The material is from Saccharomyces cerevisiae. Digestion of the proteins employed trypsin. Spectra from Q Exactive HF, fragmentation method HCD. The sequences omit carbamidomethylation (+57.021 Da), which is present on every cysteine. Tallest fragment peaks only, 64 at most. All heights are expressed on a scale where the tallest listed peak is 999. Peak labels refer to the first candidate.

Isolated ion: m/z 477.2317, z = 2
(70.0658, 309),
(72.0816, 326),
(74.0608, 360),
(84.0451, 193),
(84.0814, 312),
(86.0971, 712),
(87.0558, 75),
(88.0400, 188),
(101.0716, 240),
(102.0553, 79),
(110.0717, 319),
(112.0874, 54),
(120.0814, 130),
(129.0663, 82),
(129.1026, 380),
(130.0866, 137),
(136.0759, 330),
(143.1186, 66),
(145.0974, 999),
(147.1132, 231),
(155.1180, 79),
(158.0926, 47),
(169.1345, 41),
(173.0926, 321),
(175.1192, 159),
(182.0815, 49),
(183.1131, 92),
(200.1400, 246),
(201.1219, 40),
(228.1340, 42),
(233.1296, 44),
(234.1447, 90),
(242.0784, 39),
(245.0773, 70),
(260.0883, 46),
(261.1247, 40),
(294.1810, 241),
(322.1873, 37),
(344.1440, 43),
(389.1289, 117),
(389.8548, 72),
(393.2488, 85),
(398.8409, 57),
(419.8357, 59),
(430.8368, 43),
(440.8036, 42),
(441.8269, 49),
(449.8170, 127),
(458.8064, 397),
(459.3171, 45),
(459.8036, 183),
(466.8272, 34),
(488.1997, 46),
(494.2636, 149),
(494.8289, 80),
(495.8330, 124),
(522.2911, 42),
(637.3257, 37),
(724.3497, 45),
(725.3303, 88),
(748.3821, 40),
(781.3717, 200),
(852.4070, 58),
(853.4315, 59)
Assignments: {"147.1132": "y1 +K", "294.1810": "y2 +F", "393.2488": "y3 +V", "522.2911": "y4 +E", "724.3497": "y6 +SD", "781.3717": "y7 +G", "852.4070": "y8 +A", "173.0926": "b2 +TA", "129.1026": "y1-H2O", "130.0866": "y1-NH3", "74.0608": "a1", "145.0974": "a2", "242.0784": "internal GSD-H2O", "260.0883": "internal GSD", "344.1440": "internal DEV", "389.1289": "internal GSDE", "72.0816": "V immonium", "84.0451": "E-H2O immonium", "84.0814": "K-NH3 immonium", "88.0400": "D immonium", "102.0553": "E immonium", "120.0814": "F immonium"}
Likeliest peptide: TAGSDEVFK
Conf.: 99%
Mass error: -1.4 ppm
Bond coverage: 7 of 8
Organism: Saccharomyces cerevisiae
Stretches of unproven order: S4-D5